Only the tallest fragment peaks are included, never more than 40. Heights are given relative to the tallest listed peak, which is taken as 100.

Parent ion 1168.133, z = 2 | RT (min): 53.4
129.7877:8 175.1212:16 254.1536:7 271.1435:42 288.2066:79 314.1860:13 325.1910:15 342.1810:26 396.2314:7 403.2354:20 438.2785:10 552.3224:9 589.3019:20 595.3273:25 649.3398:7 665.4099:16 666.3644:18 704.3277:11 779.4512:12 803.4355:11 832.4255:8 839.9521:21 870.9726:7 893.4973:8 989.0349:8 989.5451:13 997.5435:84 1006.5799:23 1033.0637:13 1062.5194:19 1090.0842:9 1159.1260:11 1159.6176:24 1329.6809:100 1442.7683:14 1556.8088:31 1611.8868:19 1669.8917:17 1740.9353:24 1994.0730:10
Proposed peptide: GVNAPGVAINLPGITEKDADDIR
Reliability: near certain
Molecular formula: C100H167N29O35
Protein: Pyruvate kinase (pyk, A0AB35G0F5)
Species: Leuconostoc gelidum
Order not fixed by the main ion series: G1-V2, P5-V7, P12-I14, T15-E16, A19-D20
Marked peaks: 175.1212 [y1] | 288.2066 [y2] | 403.2354 [y3] | 589.3019 [y5] | 704.3277 [y6] | 832.4255 [y7] | 1062.5194 [y9] | 1329.6809 [y12] | 1442.7683 [y13] | 1556.8088 [y14] | 1669.8917 [y15] | 1740.9353 [y16] | 870.9726 [y16^2] | 1994.0730 [y19] | 997.5435 [y19^2] | 1033.0637 [y20^2] | 1090.0842 [y21^2] | 271.1435 [b3] | 342.1810 [b4] | 595.3273 [b7] | 666.3644 [b8] | 779.4512 [b9] | 893.4973 [b10] | 1006.5799 [b11] | 989.0349 [y19-NH3^2] | 649.3398 [b8-NH3] | 989.5451 [b11-NH3] | 314.1860 [a4] | 1159.1260 [p-H2O^2] | 1159.6176 [p-NH3^2] | 254.1536 [internal PGV] | 325.1910 [internal NLP] | 438.2785 [internal INLP] | 552.3224 [internal PGVAIN]

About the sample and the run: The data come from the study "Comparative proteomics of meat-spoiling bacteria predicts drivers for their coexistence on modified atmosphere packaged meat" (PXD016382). Conditions of this sample: material: bacterial cells; medium: meat simulation medium; time: exponential growth phase. Proteolysis was carried out with trypsin. Instrument and fragmentation method: Q Exactive HF-X, HCD.